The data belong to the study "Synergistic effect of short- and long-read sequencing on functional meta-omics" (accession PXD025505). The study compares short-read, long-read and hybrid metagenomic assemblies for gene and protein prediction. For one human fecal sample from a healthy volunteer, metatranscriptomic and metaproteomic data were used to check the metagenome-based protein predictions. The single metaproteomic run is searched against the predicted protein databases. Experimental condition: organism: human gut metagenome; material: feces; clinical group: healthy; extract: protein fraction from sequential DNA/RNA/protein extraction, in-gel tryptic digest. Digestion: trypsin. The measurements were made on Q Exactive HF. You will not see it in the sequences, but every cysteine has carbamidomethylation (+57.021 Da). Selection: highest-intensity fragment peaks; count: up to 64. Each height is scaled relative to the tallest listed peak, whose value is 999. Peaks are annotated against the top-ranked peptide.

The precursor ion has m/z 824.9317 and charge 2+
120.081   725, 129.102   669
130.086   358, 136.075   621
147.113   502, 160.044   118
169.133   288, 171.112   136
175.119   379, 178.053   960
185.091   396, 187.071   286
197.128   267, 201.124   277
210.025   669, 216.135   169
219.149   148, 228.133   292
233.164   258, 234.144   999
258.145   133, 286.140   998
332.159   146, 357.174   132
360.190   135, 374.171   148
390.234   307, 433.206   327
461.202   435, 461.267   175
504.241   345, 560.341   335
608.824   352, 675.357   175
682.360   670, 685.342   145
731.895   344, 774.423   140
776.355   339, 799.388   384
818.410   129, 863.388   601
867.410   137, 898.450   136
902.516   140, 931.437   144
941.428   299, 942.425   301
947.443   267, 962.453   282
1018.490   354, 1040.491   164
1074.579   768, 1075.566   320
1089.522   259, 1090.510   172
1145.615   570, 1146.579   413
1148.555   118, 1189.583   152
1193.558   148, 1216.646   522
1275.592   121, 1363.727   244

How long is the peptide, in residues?
17 amino acid residues.

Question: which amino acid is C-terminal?
K, that is, lysine.

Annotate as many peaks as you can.
* 234.144 = y2
* 286.140 = b3
* 1074.579 = y11
* 120.081 = immonium F
* 682.360 = y14++
* 129.102 = y1-H2O
* 1145.615 = y12
* 1216.646 = y13
* 147.113 = y1
* 130.086 = y1-NH3
* 608.824 = y13++
* 504.241 = b5
* 731.895 = y15++
* 560.341 = y6
* 433.206 = b4
* 390.234 = y4
* 228.133 = internal-VAG
* 187.071 = b2
* 1089.522 = b11
* 1363.727 = y14
* 461.267 = y5
* 675.357 = y7
* 216.135 = y2-H2O
* 774.423 = y8
* 902.516 = y9
* 171.112 = internal-VA
* 258.145 = a3

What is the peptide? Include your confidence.
ADVFAAGDKVDVAGVSK
Assignment confidence: 0.99
Other candidates: none close

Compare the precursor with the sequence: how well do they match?
The deviation from the calculated m/z of 824.9307 is +1.2 ppm.

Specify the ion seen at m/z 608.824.
m/z: 608.824 | Ion: y13++ | Description: the last 13 residues (AAGDKVDVAGVSK), charge 2+